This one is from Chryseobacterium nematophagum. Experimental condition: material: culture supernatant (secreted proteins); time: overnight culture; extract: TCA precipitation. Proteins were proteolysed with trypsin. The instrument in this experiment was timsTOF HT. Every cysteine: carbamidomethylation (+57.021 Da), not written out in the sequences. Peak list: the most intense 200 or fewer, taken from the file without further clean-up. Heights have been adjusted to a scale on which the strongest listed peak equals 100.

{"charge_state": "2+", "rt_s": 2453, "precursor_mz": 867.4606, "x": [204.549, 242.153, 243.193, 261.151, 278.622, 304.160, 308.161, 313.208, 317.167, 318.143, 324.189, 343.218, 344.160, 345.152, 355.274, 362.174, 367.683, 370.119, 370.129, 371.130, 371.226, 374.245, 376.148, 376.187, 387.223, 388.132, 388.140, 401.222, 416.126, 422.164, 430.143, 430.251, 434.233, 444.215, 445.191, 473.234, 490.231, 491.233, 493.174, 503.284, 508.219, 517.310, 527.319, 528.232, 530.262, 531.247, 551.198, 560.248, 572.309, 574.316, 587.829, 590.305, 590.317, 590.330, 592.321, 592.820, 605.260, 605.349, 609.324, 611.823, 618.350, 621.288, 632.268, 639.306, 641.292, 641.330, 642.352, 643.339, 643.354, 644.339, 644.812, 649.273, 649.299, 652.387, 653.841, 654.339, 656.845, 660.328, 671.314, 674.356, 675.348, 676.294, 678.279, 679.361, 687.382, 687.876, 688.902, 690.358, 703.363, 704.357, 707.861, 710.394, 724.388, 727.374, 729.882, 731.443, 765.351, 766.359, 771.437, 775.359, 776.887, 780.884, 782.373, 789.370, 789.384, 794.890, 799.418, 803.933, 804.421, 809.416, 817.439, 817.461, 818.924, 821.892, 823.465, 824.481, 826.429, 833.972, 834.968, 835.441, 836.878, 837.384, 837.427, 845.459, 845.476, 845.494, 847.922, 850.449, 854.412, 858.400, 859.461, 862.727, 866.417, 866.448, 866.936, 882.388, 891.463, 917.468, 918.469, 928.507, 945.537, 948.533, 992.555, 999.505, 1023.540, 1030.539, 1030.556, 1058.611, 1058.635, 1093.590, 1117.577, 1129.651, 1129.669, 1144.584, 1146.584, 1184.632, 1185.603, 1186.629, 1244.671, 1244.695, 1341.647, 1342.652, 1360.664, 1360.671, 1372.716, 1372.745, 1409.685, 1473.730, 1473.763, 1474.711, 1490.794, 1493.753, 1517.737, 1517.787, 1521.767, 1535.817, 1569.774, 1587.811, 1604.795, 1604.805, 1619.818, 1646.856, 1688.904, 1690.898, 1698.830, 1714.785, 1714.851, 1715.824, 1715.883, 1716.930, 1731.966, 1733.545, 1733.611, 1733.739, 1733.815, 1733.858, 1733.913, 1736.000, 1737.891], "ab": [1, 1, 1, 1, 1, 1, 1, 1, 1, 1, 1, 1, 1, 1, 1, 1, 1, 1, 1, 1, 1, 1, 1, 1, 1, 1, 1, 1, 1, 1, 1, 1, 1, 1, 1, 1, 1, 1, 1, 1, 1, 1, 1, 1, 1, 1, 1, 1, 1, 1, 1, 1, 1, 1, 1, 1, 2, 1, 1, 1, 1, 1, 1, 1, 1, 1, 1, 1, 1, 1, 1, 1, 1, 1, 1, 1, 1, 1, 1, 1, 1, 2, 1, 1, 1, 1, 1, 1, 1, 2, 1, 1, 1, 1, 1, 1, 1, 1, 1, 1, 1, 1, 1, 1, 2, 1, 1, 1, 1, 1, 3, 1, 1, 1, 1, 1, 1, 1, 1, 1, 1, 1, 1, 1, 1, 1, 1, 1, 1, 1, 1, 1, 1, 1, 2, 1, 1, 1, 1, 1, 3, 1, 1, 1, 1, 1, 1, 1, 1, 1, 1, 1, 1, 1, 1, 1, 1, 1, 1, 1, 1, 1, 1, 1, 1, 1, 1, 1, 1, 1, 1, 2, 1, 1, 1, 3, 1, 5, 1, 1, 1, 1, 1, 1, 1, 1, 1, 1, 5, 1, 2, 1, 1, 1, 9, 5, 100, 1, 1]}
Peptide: PTYQDAIKLNSEINK
Confidence: 99%
Modified residues: none; Matched intensity: 60%; Cleavages seen: 14 of 14; Protein: Tetratricopeptide repeat protein (D1632_17585, A0A3M7L824); Position in protein: 535-549; Protein's organism: Chryseobacterium nematophagum; Neutral mass: 1732.907 Da
Peak identities: 261.151: y2 | 344.160: b3-H2O | 362.174: b3 | 374.245: y3 | 490.231: b4 | 491.233: b4 13C | 503.284: y4 | 572.309: y5-H2O | 590.317: y5 | 605.260: b5 | 676.294: b6 | 704.357: y6 | 789.384: b7 | 799.418: y7-H2O | 817.439: y7 | 818.924: y14++ | 917.468: b8 | 918.469: b8 13C | 928.507: y8-NH3 | 945.537: y8 | 1030.556: b9 | 1058.611: y9 | 1129.651: y10 | 1144.584: b10 | 1244.695: y11 | 1360.664: b12 | 1372.745: y12 | 1473.763: b13 | 1517.787: y13-H2O | 1535.817: y13 | 1569.774: b14-H2O | 1587.811: b14 | 1619.818: y14-NH3 | 1733.913: precursor